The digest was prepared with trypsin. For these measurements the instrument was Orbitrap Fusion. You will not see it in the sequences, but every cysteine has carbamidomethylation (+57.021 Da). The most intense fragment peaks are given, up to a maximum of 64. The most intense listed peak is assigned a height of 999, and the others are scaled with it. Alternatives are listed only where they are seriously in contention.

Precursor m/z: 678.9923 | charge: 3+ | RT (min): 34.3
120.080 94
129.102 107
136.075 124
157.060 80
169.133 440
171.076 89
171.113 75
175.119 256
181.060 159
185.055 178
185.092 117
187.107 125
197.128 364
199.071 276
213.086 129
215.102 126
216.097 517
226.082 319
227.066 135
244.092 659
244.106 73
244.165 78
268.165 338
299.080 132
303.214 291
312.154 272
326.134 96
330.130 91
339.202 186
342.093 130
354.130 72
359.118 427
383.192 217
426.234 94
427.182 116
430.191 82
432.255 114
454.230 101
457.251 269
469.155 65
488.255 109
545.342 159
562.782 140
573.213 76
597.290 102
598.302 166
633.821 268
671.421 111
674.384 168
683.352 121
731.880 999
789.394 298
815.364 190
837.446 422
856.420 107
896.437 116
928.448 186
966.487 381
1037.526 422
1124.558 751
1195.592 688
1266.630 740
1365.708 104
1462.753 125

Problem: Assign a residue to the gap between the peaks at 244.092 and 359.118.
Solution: The gap amounts to 115.026; the matching residue is aspartate (D) at residue mass 115.027.

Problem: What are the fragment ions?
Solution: 731.880 is y13²⁺ | 1124.558 is y9 | 1266.630 is y11 | 1195.592 is y10 | 244.092 is b2 | 216.097 is a2 | 169.133 is internal PV-CO | 359.118 is b3 | 837.446 is y6 | 1037.526 is y8 | 966.487 is y7 | 197.128 is internal PV | 268.165 is internal PVA | 226.082 is b2-H2O | 789.394 is y14²⁺ | 303.214 is y2 | 312.154 is internal VDP | 633.821 is y11²⁺ | 175.119 is y1 | 383.192 is internal DPVA | 339.202 is internal PVAA | 674.384 is y5 | 598.302 is y10²⁺ | 545.342 is y4 | 562.782 is y9²⁺ | 227.066 is b2-NH3 | 342.093 is b3-NH3 | 213.086 is internal DP | 215.102 is internal DV | 1462.753 is y13 | 187.107 is internal DV-CO | 136.075 is immonium Y | 683.352 is y12²⁺ | 185.092 is internal DP-CO | 896.437 is y16²⁺ | 427.182 is internal DVDP | 432.255 is y3 | 1365.708 is y12 | 426.234 is internal PVAAS | 330.130 is internal DVD | 573.213 is b5 | 171.113 is internal VA

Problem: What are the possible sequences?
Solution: NEDVDPVAASAEYELEKR
Confidence: 0.99

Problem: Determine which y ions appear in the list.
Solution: y1, y2, y3, y4, y5, y6, y7, y8, y9, y10, y11, y12, y13, y14 and y16.

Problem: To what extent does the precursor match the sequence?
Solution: The computed m/z is 678.9920; the error is therefore +0.4 ppm.

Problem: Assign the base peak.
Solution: What appears at m/z 731.880 is y13²⁺, namely the last 13 residues (PVAASAEYELEKR), charge 2+.

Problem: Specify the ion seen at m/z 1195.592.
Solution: m/z 1195.592 is due to y10, that is, the last 10 residues (ASAEYELEKR), charge 1+.